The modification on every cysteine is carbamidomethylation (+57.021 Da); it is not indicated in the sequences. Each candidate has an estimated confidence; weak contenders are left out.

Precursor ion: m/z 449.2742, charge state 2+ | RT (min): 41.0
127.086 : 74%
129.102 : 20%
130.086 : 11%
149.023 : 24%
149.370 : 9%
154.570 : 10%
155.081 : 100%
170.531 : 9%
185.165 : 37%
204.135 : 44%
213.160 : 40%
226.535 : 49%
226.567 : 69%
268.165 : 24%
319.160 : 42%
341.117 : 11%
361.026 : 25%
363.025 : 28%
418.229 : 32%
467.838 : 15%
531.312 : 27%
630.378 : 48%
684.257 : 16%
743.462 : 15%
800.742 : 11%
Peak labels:
| m/z | ion |
|---|---|
| 204.135 | y2 +GK |
| 319.160 | y3 +D |
| 418.229 | y4 +V |
| 531.312 | y5 +I |
| 630.378 | y6 +V |
| 743.462 | y7 +I |
| 155.081 | b2 +GP |
| 268.165 | b3 +I |
| 129.102 | y1-H2O |
| 130.086 | y1-NH3 |
| 127.086 | a2 |
| 185.165 | IV-CO internal |
| 213.160 | IV internal |
Sequences that fit:
1. GPIVIVDGK, probability 0.99
Modifications: none
Theoretical neutral mass: 896.5331 Da
Mass error: +0.8 ppm
Cleavages seen: 6 of 8
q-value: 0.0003
Precursor neutral mass: 896.534 Da
Order not fixed by the main ion series: G1-P2, G8-K9

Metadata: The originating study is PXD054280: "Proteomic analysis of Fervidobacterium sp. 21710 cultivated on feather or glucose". Sample details: organism: Fervidobacterium sp; strain: DSM 21710; genome: CP126500. The proteins had been digested by trypsin. Instrument for these spectra: Orbitrap Exploris 480.